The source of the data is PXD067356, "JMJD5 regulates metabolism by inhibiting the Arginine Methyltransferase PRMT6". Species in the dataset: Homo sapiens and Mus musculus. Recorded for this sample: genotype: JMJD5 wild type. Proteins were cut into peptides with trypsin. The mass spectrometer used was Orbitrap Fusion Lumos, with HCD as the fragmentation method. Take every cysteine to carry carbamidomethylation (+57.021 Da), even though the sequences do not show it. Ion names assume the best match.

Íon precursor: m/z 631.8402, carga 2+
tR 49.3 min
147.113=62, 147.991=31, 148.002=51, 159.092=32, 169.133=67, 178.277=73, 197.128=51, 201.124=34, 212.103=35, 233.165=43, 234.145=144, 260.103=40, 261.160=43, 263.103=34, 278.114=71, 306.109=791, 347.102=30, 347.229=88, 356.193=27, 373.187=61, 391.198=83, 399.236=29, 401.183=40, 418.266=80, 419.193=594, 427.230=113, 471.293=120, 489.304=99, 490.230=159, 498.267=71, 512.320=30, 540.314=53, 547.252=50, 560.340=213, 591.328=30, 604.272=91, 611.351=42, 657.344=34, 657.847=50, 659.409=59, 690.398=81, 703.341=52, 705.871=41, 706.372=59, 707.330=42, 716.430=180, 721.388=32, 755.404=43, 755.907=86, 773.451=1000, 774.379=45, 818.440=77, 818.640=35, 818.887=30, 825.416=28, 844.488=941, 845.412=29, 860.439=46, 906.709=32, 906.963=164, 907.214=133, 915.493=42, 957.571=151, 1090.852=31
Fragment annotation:
147.11,y1
234.15,y2
347.23,y3
418.27,y4
489.30,y5
560.34,y6
659.41,y7
716.43,y8
773.45,y9
844.49,y10
957.57,y11
306.11,b2
419.19,b3
490.23,b4
547.25,b5
604.27,b6
703.34,b7
774.38,b8
845.41,b9
471.29,y5-18
401.18,b3-18
278.11,a2
391.20,a3
201.12,internal-IS
233.17,internal-FL-28
261.16,internal-FL
Rank 1: (+43.01)-DFLAGGVAAAISK
Assignment confidence: 90%
Modifications: carbamylation on the N-terminus
Bonds covered: 11 of 12
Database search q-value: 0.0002
Neutral mass: 1261.666 Da
Stretches of unproven order: D1-F2